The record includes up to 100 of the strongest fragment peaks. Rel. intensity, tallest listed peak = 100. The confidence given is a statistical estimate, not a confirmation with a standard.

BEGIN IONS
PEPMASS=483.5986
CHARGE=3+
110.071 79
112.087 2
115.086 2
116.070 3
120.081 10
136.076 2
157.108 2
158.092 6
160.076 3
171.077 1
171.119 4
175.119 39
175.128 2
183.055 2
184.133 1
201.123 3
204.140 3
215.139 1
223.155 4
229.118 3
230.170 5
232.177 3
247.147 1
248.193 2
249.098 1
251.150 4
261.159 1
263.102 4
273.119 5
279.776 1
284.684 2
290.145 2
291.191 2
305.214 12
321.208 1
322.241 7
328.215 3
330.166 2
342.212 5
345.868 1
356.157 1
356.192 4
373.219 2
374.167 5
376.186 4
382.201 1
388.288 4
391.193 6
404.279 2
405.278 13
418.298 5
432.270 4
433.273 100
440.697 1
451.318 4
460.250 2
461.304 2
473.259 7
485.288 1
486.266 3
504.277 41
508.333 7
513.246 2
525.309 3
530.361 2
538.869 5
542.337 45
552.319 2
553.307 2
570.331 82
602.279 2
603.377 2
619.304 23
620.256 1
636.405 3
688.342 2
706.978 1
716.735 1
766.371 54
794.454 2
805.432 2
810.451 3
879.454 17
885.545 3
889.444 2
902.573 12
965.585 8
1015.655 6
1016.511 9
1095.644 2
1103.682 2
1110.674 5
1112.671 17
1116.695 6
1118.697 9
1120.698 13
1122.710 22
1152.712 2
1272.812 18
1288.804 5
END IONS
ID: [+304.2071]-QHLFDLTDR
Match confidence: confident, 99%
Elemental formula: C58[13C]7H102N16[15N]2O19; Monoisotopic mass: 1447.7744 Da; Matched intensity: 70%; Species: Mus musculus; Observed mass: 1447.774 Da
What each peak is: 433.273 b1 | 570.331 b2 | 110.071 immonium H | 766.371 y6 | 542.337 a2 | 504.277 y4 | 175.119 y1 | 619.304 y5 | 879.454 y7 | 405.278 a1 | 305.214 tag ion | 120.081 immonium F | 1016.511 y8 | 473.259 b5++ | 391.193 y3 | 158.092 y1-NH3 | 374.167 y3-NH3 | 342.212 b3++ | 273.119 y2-NH3 | 251.150 int HL | 376.186 int LFD | 263.102 int FD | 223.155 int HL-CO | 229.118 int DL | 486.266 y4-H2O | 201.123 int DL-CO | 602.279 y5-NH3 | 513.246 int HLFD | 290.145 y2 | 112.087 immonium R-NH3 | 330.166 int DLT | 552.319 b2-H2O | 157.108 y1-H2O | 553.307 b2-NH3 | 215.139 int LT | 261.159 int LF

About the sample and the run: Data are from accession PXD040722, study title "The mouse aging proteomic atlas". Sampled organism(s): Mus musculus. Experimental condition: strain: C57BL/6J; genotype: wild type; mixed in run: ages 6, 15, 24 and 30 months. The proteins were cleaved with trypsin. Spectra were acquired on Orbitrap Fusion Lumos.